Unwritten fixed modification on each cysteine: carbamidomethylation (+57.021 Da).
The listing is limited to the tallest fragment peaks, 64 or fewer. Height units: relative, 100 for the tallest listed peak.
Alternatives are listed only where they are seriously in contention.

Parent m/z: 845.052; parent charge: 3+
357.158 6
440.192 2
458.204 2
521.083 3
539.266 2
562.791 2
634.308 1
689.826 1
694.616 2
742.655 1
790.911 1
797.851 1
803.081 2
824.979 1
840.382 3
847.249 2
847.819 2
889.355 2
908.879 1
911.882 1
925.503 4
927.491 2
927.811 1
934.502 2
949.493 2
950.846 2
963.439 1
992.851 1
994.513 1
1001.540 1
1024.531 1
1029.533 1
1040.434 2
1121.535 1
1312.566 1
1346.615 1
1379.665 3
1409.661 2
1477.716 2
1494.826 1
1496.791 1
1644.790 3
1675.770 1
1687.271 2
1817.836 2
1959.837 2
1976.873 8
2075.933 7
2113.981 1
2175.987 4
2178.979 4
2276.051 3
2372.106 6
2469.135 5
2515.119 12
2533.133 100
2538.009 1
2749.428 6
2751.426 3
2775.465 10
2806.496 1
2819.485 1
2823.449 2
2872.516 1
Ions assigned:
m/z 1644.79: y13
m/z 1976.87: y16 +CGD
m/z 2075.93: y17 +V
m/z 2276.05: y19 +VT
m/z 357.16: b3 +CPV
m/z 458.20: b4 +T
m/z 889.36: b8
m/z 797.85: b14++
m/z 1959.84: y16-NH3
m/z 440.19: b4-H2O
m/z 539.27: b5-H2O
m/z 2533.13: precursor
Ranked matches:
1) CPVTVCGDVHGQFHDLM[+15.9949]ELFR: 90%
PTMs: oxidation on M17
Matched intensity: 54%
Cleavages seen: 6 of 20
Neutral mass: 2532.134 Da
Residues whose order the peaks leave open: C1-P2, C6-D8, V9-H14, D15-R21

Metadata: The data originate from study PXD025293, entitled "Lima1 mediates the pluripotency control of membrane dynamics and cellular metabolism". Sample source (organism): Mus musculus. Experimental condition: treatment: proximity-dependent biotinylation of Lima1 interactors; extract: anti-biotin antibody enrichment of biotinylated peptides. Peptides were produced with trypsin as the protease. Instrument = timsTOF Pro. Processing: isotope clusters collapsed and converted to charge 1; other peaks left as measured.